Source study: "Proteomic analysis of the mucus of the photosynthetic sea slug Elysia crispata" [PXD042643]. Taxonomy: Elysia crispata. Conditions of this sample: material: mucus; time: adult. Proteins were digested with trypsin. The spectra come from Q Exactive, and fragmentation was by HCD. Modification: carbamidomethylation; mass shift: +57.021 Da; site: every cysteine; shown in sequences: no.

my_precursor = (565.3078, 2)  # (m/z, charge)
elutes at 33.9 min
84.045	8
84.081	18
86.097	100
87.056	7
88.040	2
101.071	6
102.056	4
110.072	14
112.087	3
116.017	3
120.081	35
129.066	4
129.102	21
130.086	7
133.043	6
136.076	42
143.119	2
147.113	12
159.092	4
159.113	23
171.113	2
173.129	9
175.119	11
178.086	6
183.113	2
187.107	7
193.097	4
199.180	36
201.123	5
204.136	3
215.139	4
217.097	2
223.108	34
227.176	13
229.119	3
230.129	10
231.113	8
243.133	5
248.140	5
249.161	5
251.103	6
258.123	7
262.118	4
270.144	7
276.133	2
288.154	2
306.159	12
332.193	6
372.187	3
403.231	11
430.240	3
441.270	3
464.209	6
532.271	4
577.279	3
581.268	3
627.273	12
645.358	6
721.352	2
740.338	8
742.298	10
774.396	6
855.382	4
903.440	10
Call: LLEELEAGQK
Assignment confidence: 99%
Modified residues: none | Formula: C49H84N12O18 | Calculated monoisotopic mass: 1128.6027 Da | Precursor mass error: -1.4 ppm | Explained intensity: 43% | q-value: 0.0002 | Protein: UBC core domain-containing protein (RRG08_021945, A0AAE1DWP7) | Residues: 18-27 | Observed mass: 1128.601 Da
Ions assigned:
immonium L/I 86.10
a2 199.18
y1-H2O 129.10
immonium K-NH3 84.08
b2 227.18
y1 147.11
y4 403.23
y8 903.44
immonium E-H2O 84.05
y1-NH3 130.09
y5-NH3 2+ 258.12
immonium Q 101.07
y3 332.19
y7 774.40
y6 645.36
immonium E 102.06
y5 532.27